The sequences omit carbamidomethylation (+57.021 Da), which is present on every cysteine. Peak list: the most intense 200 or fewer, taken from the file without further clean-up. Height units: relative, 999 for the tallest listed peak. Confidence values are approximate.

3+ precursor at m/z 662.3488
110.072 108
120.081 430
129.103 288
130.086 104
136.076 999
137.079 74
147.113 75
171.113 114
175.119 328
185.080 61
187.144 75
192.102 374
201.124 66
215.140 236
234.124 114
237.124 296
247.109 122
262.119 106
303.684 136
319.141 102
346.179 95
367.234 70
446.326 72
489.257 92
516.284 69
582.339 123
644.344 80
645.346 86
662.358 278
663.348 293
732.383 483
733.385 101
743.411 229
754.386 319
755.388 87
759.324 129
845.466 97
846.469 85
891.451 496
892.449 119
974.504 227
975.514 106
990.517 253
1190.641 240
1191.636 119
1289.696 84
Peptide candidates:
#1 YTNFGIVSLVHGDFFIR (90%)
Modifications: none; Molecular formula: C95H137N23O24; Calculated monoisotopic mass: 1984.0207 Da; Bonds covered: 7 of 16; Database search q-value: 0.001; Source protein: Acyl-CoA:lysophosphatidylglycerol acyltransferase 1 (LPGAT1, Q92604); Position in protein: 134-150; Residues the ladder does not order: Y1-I6, S8-L9, G12-D13, F14-I16
Peak annotations:
ion	m/z
y_1	175.119
y_4	582.339
y_6	754.386
y_7	891.451
y_8	990.517
y_10	1190.641
y_11	1289.696
y_11²⁺	645.346
b_2-H2O	247.109
a_2	237.124
int GI	171.113
int SL	201.124
int NF-CO	234.124
int NF	262.119
int NFG	319.141
imm. H	110.072
imm. F	120.081
imm. Y	136.076
imm. Y 13C	137.079
y_6 13C	755.388
y_7 13C	892.449
y_10 13C	1191.636

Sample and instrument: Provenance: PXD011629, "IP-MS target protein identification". Sample conditions: material: SDS-PAGE gel band of immunoprecipitate; treatment: immunoprecipitation with monoclonal antibody; extract: antibody pull-down, in-gel digest. Proteolysis: trypsin. Which fragmentation method? HCD.